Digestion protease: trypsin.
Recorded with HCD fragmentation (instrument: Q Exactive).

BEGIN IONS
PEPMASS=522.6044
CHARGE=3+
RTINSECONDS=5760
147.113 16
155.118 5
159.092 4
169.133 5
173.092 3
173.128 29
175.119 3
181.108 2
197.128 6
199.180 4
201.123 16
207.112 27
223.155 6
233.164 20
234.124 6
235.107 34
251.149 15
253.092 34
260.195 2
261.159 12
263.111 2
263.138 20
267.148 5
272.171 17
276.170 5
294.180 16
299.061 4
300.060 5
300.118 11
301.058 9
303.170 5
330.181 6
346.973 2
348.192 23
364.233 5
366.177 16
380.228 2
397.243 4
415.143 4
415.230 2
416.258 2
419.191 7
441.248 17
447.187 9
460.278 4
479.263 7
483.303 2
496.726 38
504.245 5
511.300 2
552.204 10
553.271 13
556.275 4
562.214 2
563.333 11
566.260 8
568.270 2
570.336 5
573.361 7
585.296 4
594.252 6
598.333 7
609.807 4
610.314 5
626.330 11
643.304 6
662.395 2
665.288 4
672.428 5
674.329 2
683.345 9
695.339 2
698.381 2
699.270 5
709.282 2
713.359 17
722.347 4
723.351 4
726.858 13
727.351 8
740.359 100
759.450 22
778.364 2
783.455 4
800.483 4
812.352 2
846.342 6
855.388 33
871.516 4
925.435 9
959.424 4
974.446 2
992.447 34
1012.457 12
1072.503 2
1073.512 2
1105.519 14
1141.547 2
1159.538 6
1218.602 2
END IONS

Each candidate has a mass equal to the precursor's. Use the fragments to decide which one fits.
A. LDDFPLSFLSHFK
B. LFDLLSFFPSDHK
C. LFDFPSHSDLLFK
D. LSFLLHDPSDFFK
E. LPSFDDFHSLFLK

D fits best. Matches among the b and y ions: 3 for A, 3 for B, 5 for C, 17 for D and 5 for E.

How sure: firm
Fragment assignments: 740.359 y6 | 496.726 y8^2 | 253.092 internal-HD | 235.107 internal-SF | 992.447 y8 | 855.388 y7 | 173.128 a2 | 207.112 internal-SF-28 | 348.192 b3 | 233.164 internal-FL-28 | 441.248 y3 | 366.177 internal-LHD | 294.180 y2 | 201.123 b2 | 147.113 y1 | 251.149 internal-LH | 1105.519 y9 | 726.858 y12^2 | 553.271 y9^2 | 261.159 internal-FL | 300.118 internal-DPS | 447.187 internal-PSDF | 683.345 y11^2 | 479.263 internal-LLHD | 419.191 y7-18^2 | 330.181 b3-18 | 594.252 internal-PSDFF | 223.155 internal-LH-28 | 643.304 y5 | 364.233 internal-LLH | 276.170 y2-18 | 610.314 y10^2 13C | 556.275 y4 | 609.807 y10^2 | 722.347 y6-18 | 415.143 internal-DPSD | 511.300 internal-FLLH | 974.446 y8-18 | 1218.602 y10 | 674.329 y11-18^2